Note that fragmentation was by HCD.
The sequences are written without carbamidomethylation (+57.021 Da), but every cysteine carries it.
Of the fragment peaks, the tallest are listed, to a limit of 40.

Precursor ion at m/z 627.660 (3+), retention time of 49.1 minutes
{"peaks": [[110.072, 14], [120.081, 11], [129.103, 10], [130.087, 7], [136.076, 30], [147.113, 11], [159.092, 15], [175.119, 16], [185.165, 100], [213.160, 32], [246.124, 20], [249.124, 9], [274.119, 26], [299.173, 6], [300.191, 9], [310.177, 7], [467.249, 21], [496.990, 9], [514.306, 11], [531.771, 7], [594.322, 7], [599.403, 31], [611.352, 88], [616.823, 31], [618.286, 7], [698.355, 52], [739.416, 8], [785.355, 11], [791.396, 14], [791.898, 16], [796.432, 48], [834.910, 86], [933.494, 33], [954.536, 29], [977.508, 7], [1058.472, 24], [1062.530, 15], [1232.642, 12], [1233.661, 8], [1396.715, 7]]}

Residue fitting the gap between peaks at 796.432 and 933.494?
A residue mass of 137.059, that of histidine (H), matches the observed gap of 137.062.

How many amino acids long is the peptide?
The peptide has 16 residues.

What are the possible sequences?
LVSWYGLEHGQPPIER 99%

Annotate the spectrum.
ion	m/z
a2	185.165
y5	611.352
y14²⁺	834.910
y12²⁺	698.355
y7	796.432
y8	933.494
b2	213.160
y11²⁺	616.823
immonium Y	136.076
int. SW	274.119
y8²⁺	467.249
int. SW-CO	246.124
y13²⁺ 13C	791.898
y1	175.119
y9	1062.530
immonium W	159.092
immonium H	110.072
y13²⁺	791.396
y11	1232.642
b3	300.191
y6	739.416
y9²⁺	531.771
y5-NH3	594.322

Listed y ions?
y1, y5, y6, y7, y8, y9, y11, y12, y13 and y14.

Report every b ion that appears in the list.
b2 and b3.

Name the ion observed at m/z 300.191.
At m/z 300.191 the ion is b3, which denotes the first 3 residues (LVS), charge 1+.

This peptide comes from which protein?
Ubiquitin carboxyl-terminal hydrolase 11 (USP11, P51784), residues 166 to 181.